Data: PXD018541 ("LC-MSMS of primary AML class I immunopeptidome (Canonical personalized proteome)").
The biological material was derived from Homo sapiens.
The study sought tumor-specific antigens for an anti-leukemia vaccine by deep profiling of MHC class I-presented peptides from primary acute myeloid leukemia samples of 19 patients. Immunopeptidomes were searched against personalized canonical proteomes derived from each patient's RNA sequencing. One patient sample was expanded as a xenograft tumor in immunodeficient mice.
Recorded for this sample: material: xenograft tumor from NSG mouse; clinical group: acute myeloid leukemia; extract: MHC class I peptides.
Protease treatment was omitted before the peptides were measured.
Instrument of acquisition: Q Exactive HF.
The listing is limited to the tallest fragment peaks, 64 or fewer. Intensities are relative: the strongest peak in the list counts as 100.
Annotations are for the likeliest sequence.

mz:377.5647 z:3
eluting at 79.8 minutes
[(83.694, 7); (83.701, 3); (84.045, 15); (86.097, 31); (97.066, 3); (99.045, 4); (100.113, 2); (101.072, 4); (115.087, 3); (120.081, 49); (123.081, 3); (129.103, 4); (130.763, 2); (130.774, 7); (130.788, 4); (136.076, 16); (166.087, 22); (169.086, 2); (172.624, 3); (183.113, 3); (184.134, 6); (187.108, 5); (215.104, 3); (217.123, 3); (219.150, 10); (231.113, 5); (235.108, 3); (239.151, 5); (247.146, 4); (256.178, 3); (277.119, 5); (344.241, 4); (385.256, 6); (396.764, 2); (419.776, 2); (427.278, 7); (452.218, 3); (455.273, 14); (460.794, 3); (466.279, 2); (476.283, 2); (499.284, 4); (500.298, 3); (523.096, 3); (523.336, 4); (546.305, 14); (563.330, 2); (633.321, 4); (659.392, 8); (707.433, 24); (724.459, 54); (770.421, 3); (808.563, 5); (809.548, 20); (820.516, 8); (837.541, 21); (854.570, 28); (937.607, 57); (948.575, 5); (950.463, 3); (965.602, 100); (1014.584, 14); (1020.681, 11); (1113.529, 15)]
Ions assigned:
| m/z | ion |
|---|---|
| 84.045 | immonium Q-NH3 |
| 86.097 | immonium L/I |
| 101.072 | immonium Q |
| 120.081 | immonium F |
| 166.087 | y(1) |
| 239.151 | b(2)-NH3 |
| 256.178 | b(2) |
| 277.119 | y(2)-NH3 |
| 427.278 | a(4) |
| 455.273 | b(4) |
| 546.305 | y(4)-NH3 |
| 563.330 | y(4) |
| 659.392 | y(5)-NH3 |
| 707.433 | b(6)-NH3 |
| 724.459 | b(6) |
| 809.548 | a(7) |
| 820.516 | b(7)-NH3 |
| 837.541 | b(7) |
| 937.607 | a(8) |
| 948.575 | b(8)-NH3 |
| 965.602 | b(8) |
| 1014.584 | y(8)-NH3 |
Potential peptides:
1) VRAQIRLQF [very strong, 99%]
Mods: none
Share of listed intensity explained: 70%
Bonds covered: 6 of 8
Protein: DNA repair protein RAD50 (RAD50, Q92878)
Protein positions: 78-86
Organism: Homo sapiens
Precursor neutral mass: 1129.672 Da
Order taken from the database: V1-R2, A3-Q4